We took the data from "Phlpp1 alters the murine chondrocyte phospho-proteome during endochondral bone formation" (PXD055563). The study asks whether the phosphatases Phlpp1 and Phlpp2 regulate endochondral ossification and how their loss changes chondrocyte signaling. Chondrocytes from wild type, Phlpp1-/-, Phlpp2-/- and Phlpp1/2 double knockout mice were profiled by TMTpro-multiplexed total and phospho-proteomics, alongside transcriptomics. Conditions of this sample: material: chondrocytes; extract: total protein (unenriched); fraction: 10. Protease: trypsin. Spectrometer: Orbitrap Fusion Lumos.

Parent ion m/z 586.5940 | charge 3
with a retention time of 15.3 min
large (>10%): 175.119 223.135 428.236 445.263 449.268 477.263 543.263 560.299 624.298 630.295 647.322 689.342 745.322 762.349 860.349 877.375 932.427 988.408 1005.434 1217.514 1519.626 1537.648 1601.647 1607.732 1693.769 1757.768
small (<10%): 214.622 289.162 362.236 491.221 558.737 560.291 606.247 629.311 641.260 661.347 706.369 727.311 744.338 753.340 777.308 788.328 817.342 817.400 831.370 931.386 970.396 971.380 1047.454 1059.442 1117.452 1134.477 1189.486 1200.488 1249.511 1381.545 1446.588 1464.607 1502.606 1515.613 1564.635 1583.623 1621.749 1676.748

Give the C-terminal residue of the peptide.
R, that is, arginine.

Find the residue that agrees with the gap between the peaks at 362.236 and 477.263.
The separation is 115.027, consistent with aspartate (D) at residue mass 115.027.

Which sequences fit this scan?
[+304.2071]-GDM[+15.9949]EQN[+0.9840]DSDNRR (0.99)

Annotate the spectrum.
175.119 (y1+) | 214.622 (y3-NH3++) | 223.135 (y3++) | 362.236 (b1+) | 428.236 (y3-NH3+) | 445.263 (y3+) | 449.268 (a2+) | 477.263 (b2+) | 543.263 (y4-NH3+) | 558.737 (y9-H2O++) | 560.291 (y4+) | 560.299 (b3-CH4SO+) | 624.298 (b3+) | 629.311 (y5-H2O+) | 630.295 (y5-NH3+) | 641.260 (y10++) | 647.322 (y5+) | 689.342 (b4-CH4SO+) | 744.338 (y6-H2O+) | 745.322 (y6-NH3+) | 753.340 (b4+) | 762.349 (y6+) | 817.400 (b5-CH4SO+) | 860.349 (y7-NH3+) | 877.375 (y7+) | 932.427 (b6-CH4SO+) | 988.408 (y8-NH3+) | 1005.434 (y8+) | 1047.454 (b7-CH4SO+) | 1117.452 (y9-NH3+) | 1134.477 (y9+) | 1217.514 (y10-CH4SO+) | 1249.511 (b9-CH4SO+) | 1757.768 (precursor+)

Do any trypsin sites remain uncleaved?
1 found, after R11.

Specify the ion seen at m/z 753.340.
At m/z 753.340 the ion is b4+, which denotes the first 4 residues (GDME), charge 1+.

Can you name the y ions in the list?
y1, y3, y4, y5, y6, y7, y8, y9 and y10.

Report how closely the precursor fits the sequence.
By calculation the m/z is 586.5942, which means an error of -0.3 ppm.